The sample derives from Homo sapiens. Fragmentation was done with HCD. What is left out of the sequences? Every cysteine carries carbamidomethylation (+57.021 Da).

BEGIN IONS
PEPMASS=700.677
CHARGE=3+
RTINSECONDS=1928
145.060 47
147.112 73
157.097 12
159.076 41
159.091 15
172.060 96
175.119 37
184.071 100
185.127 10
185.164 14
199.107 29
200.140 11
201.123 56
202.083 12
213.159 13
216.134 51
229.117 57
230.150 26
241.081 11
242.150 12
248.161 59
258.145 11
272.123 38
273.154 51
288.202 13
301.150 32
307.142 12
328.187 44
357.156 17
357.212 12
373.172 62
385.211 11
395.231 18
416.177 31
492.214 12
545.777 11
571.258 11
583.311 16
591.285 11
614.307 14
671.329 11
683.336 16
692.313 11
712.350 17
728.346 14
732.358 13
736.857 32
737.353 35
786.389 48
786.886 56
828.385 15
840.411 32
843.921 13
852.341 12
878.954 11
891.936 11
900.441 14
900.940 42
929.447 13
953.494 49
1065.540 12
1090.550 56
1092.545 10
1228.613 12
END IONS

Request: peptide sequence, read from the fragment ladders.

Neutral mass 2099.009 Da (precursor m/z 700.677, 3+).

y ladder, read from the C-terminal end, beginning with water plus a proton (19.018):
y1 147.112: +128.094 = K
y2 248.161: +101.049 = T
y3 395.231: +147.070 = F
y5 583.311: +188.080 = a gap, perhaps G + M, or S + T
y6 712.350: +129.039 = E
y7 840.411: +128.061 = Q
y8 953.494: +113.083 = L/I
y9 1090.550: +137.056 = H
Gap between the last y ion and the whole peptide (MH+): 1009.47 = a gap (residues unknown)

b ions: N-terminus first, starting mass one proton (1.007):
b 145.060: +144.053 = a gap, perhaps G + S
b 202.083: +57.023 = G
b 301.150: +99.067 = V
b 416.177: +115.027 = D

b 416.177 plus y 1090.550 differs from the neutral mass plus two protons by 594.30 = a gap (residues unknown)

Combined: (144.053 Da)GVD(594.30 Da)HLQE(188.080 Da)FTK. These steps give only the mass of each gap. I and L are not distinguished.

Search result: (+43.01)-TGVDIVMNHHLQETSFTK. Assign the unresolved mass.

144.053: (+43.01)-T, 144.053 by calculation
594.30: IVMNH, 594.295 by calculation
188.080: TS, 188.080 by calculation
Calculated mass 2099.011 Da; observed 2099.009 Da.

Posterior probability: 99%
Peak assignments:
b(1): 145.060
y(1): 147.112
int GV: 157.097
b(2)-H2O: 184.071
int IV-CO: 185.164
int DI-CO: 201.123
b(2): 202.083
int IV: 213.159
int DI: 229.117
y(2)-H2O: 230.150
int LQ: 242.150
y(2): 248.161
int GVD: 272.123
a(3): 273.154
b(3): 301.150
int VDI: 328.187
int GVDI: 385.211
y(3): 395.231
b(4): 416.177
y(9)++: 545.777
y(5): 583.311
y(10)++: 614.307
y(11)++: 671.329
y(6): 712.350
y(12)-NH3++: 728.346
y(12)++: 736.857
y(12)++ iso1: 737.353
y(13)++: 786.389
y(13)++ iso1: 786.886
y(7): 840.411
y(15)-NH3++: 891.936
y(15)++: 900.441
y(8): 953.494
y(9): 1090.550